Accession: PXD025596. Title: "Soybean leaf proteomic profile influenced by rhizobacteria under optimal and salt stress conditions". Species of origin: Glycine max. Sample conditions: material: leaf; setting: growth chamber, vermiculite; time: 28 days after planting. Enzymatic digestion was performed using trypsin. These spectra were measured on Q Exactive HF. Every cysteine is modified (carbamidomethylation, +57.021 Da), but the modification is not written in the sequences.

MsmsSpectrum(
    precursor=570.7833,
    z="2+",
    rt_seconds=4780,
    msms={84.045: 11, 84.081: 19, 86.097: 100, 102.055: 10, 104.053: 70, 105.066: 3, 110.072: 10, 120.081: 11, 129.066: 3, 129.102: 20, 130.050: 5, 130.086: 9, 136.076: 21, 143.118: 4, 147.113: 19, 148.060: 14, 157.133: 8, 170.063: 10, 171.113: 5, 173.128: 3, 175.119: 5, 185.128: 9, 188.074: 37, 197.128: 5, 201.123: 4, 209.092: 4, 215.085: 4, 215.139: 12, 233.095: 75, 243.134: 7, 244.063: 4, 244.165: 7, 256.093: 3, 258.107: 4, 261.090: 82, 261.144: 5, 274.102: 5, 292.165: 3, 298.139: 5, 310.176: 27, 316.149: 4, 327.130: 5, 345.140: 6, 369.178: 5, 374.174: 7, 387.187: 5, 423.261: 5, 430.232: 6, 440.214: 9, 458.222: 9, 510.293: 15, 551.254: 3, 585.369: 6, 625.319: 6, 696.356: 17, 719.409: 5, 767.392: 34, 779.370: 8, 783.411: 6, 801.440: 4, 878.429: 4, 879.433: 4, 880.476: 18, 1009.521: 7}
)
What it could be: {"MEIAADSLYK": "firm"}
Elemental formula: C50H81N11O17S
Share of listed intensity explained: 75%
Backbone bonds with an ion: 9 of 9
Residues the ladder does not order: none
Ion assignments: [(84.045, "immonium E-H2O"), (84.081, "immonium K-NH3"), (86.097, "immonium L/I"), (102.055, "immonium E"), (104.053, "immonium M"), (129.102, "y1-H2O"), (130.086, "y1-NH3"), (136.076, "immonium Y"), (147.113, "y1"), (157.133, "internal IA-CO"), (173.128, "internal SL-CO"), (185.128, "internal IA"), (201.123, "internal SL"), (215.139, "internal EI-CO"), (233.095, "a2"), (243.134, "internal EI"), (256.093, "internal ADS-H2O"), (258.107, "internal AAD"), (261.090, "b2"), (274.102, "internal ADS"), (292.165, "y2-H2O"), (298.139, "internal DSL-H2O"), (310.176, "y2"), (316.149, "internal DSL"), (345.140, "internal AADS"), (374.174, "b3"), (387.187, "internal ADSL"), (423.261, "y3"), (510.293, "y4"), (625.319, "y5"), (696.356, "y6"), (767.392, "y7"), (880.476, "y8"), (1009.521, "y9")]